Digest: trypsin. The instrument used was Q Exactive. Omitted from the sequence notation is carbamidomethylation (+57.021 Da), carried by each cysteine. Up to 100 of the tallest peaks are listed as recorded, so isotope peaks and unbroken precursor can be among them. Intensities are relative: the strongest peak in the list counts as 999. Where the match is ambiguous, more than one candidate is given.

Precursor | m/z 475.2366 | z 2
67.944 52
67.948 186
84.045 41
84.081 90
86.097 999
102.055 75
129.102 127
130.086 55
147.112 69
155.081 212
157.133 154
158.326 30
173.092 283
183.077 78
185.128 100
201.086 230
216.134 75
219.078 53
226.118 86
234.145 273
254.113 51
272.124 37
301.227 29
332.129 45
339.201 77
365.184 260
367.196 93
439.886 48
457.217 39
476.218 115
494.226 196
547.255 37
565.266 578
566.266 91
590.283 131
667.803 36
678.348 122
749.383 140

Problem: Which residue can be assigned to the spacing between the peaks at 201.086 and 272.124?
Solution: Peak-to-peak difference 71.038; matches alanine (A), residue mass 71.037.

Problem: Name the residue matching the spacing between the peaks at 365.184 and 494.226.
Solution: That is a gap of 129.042, so it matches glutamate (E) (residue mass 129.043).

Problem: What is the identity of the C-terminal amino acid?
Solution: K (lysine).

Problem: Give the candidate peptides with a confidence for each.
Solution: EAALAEMSK (confident, 99%)

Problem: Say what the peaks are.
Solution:
147.112,y1+
234.145,y2+
365.184,y3+
494.226,y4+
565.266,y5+
678.348,y6+
749.383,y7+
201.086,b2+
272.124,b3+
129.102,y1-H2O+
130.086,y1-NH3+
216.134,y2-H2O+
476.218,y4-H2O+
547.255,y5-H2O+
183.077,b2-H2O+
254.113,b3-H2O+
367.196,b4-H2O+
102.055,a1+
173.092,a2+
157.133,internal-AL-CO
185.128,internal-AL
219.078,internal-MS
332.129,internal-AEM
84.045,Imm-E-H2O
84.081,Imm-K-NH3
86.097,Imm-L/I
566.266,y5+ isotope

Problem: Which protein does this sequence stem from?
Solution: Manganese/iron superoxide dismutase C-terminal domain-containing protein (C3747_356g14, A0A2V2V2M4, Trypanosoma cruzi), residues 304 to 312; the same sequence is also encoded elsewhere (other genes: 3).

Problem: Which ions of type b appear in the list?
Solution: b2 and b3.

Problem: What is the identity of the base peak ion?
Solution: Assignment for m/z 86.097: Imm-L/I, i.e. the immonium ion of leucine or isoleucine.

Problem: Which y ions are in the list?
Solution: y1, y2, y3, y4, y5, y6 and y7.